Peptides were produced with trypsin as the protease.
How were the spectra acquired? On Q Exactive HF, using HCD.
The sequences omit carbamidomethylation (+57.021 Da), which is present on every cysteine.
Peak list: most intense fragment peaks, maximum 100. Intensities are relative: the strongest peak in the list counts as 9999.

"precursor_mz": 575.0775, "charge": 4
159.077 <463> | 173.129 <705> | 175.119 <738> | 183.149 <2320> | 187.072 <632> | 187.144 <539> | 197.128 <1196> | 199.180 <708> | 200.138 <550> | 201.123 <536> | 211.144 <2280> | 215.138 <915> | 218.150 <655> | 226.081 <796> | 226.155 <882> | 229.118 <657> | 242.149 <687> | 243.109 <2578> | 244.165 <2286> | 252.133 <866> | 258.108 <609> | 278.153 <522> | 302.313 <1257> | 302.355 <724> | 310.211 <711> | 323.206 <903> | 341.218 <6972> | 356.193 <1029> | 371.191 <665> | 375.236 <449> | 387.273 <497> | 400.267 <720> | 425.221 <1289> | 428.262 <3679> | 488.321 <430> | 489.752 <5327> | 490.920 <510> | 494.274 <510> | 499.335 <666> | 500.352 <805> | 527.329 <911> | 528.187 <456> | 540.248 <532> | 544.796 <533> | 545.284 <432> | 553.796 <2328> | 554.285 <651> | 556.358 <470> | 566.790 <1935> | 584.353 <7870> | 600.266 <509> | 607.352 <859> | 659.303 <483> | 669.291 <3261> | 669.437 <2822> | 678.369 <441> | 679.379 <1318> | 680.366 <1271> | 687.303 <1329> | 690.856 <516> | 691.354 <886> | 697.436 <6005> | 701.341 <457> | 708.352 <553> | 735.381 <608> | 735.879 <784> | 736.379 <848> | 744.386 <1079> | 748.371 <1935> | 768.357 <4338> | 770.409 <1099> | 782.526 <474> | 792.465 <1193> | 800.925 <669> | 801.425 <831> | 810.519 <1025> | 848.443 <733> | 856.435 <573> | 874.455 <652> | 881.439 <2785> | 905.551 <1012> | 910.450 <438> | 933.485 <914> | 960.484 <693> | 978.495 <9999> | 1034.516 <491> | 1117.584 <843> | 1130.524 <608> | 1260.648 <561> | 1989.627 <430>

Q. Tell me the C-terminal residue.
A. K (lysine).

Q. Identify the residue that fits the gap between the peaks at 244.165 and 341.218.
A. The residue mass of proline (P) is 97.053, which matches the gap of 97.053.

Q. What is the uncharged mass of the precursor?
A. Evaluating 4 × (m/z − 1.00728) gives 2296.281 Da.

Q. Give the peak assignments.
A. {"244.165": "y2", "341.218": "y3", "874.455": "y7", "1117.584": "y9", "680.366": "y11(2+)", "744.386": "y12(2+)", "800.925": "y13(2+)", "428.262": "b4", "527.329": "b5", "584.353": "b6", "697.436": "b7", "810.519": "b8", "226.155": "y2-18", "323.206": "y3-18", "735.381": "y12-18(2+)", "735.879": "y12-17(2+)", "400.267": "a4", "499.335": "a5", "556.358": "a6", "669.437": "a7", "782.526": "a8", "371.191": "internal IQE", "736.379": "y12-17(2+) iso1", "801.425": "y13(2+) iso1"}

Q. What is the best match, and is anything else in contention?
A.
  RTVAVGIIQEIDKEEFKPPK [almost certain]

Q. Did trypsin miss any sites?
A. The number of missed sites is 2: after R1 and K13.

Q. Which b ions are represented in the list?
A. b4, b5, b6, b7 and b8.

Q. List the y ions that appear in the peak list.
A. y2, y3, y7, y9, y11, y12 and y13.

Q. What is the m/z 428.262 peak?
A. m/z 428.262 is assigned as b4, that is, the first 4 residues (RTVA), charge 1+.